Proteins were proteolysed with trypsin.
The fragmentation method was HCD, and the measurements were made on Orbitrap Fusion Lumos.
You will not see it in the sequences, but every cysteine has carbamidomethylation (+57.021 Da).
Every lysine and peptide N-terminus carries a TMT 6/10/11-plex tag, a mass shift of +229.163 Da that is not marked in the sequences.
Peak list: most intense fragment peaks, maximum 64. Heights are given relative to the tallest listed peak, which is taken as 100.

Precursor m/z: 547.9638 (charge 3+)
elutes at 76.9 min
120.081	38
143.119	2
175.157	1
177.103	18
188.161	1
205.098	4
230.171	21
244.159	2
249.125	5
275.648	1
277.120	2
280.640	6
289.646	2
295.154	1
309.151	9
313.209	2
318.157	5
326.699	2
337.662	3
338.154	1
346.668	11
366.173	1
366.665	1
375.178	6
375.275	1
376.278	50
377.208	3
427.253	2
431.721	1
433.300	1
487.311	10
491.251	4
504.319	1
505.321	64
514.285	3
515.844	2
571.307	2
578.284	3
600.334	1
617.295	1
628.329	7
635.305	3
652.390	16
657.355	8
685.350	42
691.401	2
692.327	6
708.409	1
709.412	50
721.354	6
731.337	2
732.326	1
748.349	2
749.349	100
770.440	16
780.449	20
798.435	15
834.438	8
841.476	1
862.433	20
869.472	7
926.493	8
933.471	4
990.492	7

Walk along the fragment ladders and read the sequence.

Precursor m/z 547.9638 at 3+ works out to 1640.870 Da neutral mass.

y series, read from the C-terminus, beginning at water plus a proton (19.018):
y1 376.278: +357.260 = K(+229.16)
y2 505.321: +129.043 = E
y3 652.390: +147.069 = F
y4 709.412: +57.022 = G
y5 780.449: +71.037 = A
MH+ - last y ion: 861.43 = a gap that this step does not resolve

b series from the N-terminal end, starting value H+ (1.007):
b1 377.208: +376.201 = M(+15.99) with the terminal +229.16
b2 491.251: +114.043 = N
b3 578.284: +87.033 = S
b4 635.305: +57.021 = G
b5 692.327: +57.022 = G
b6 749.349: +57.022 = G
b7 862.433: +113.084 = L/I
b8 933.471: +71.038 = A
b9 990.492: +57.021 = G
Last b ion to MH+ minus water: 633.37 = a gap that this step does not resolve

The matching peptide is M[Oxidation]NSGGGLAGFEK; 1640.860 Da is its calculated mass. Note that the steps do not separate L from I.

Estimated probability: 99%
Peak assignments: 376.28 -> y1; 505.32 -> y2; 652.39 -> y3; 326.70 -> y3^2+; 709.41 -> y4; 780.45 -> y5; 377.21 -> b1; 491.25 -> b2; 578.28 -> b3; 635.31 -> b4; 692.33 -> b5; 749.35 -> b6; 862.43 -> b7; 933.47 -> b8; 990.49 -> b9; 487.31 -> y2-H2O; 244.16 -> y2-H2O^2+; 691.40 -> y4-H2O; 427.25 -> b2-CH4SO; 514.29 -> b3-CH4SO; 571.31 -> b4-CH4SO; 617.30 -> b4-H2O; 628.33 -> b5-CH4SO; 685.35 -> b6-CH4SO; 731.34 -> b6-H2O; 732.33 -> b6-NH3; 798.44 -> b7-CH4SO; 869.47 -> b8-CH4SO; 926.49 -> b9-CH4SO; 721.35 -> a6; 834.44 -> a7; 177.10 -> int GF-CO; 205.10 -> int GF; 249.13 -> int FE-CO; 277.12 -> int FE; 120.08 -> immonium F; 230.17 -> tag ion